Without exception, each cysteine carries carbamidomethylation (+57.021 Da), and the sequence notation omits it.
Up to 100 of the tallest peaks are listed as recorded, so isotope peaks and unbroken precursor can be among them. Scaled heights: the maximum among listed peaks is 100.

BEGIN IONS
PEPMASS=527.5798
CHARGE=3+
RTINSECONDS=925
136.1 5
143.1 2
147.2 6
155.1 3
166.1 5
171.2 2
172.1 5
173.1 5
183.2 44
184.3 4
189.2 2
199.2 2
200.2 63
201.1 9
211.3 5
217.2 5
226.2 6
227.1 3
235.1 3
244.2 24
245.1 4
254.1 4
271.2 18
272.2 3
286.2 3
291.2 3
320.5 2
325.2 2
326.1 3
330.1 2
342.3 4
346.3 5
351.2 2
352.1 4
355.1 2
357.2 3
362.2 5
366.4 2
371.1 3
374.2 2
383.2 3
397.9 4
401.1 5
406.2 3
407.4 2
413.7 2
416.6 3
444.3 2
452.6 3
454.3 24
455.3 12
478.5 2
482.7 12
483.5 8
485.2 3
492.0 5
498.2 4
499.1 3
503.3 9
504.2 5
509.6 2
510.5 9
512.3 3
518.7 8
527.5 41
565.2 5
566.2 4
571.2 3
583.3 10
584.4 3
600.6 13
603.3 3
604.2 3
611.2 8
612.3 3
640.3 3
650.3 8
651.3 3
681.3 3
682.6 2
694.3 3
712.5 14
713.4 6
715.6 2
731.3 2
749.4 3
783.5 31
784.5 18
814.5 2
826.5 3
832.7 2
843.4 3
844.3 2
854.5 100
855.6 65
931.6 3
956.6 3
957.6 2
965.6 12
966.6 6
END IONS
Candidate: RHGYGCTVFPDGSK (prob. 90%)
Chemical formula: C68H101N21O21S; Calculated monoisotopic mass: 1579.7202 Da; Precursor error: -1.6 ppm; Explained intensity: 6%; Bonds covered: 9 of 13; Protein: Junctophilin-1 (JPH1, Q9HDC5); Stretches of unproven order: R1-G3, Y4-G5, G12-S13
Labelled peaks: 147.2 -> y(1), 291.2 -> y(3), 406.2 -> y(4), 503.3 -> y(5), 650.3 -> y(6), 749.4 -> y(7), 351.2 -> b(3), 571.2 -> b(5), 731.3 -> b(6), 136.1 -> immonium Y, 651.3 -> y(6) iso1

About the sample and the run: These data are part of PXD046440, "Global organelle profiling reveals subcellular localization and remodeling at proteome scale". The study's record names Homo sapiens and Human coronavirus OC43. Recorded for this sample: strain: HEK293; material: cells. Cleavage enzyme: trypsin. For these measurements the instrument was Orbitrap Fusion Lumos and fragmentation was done by HCD. Expect fragment mass errors of up to 0.5 m/z.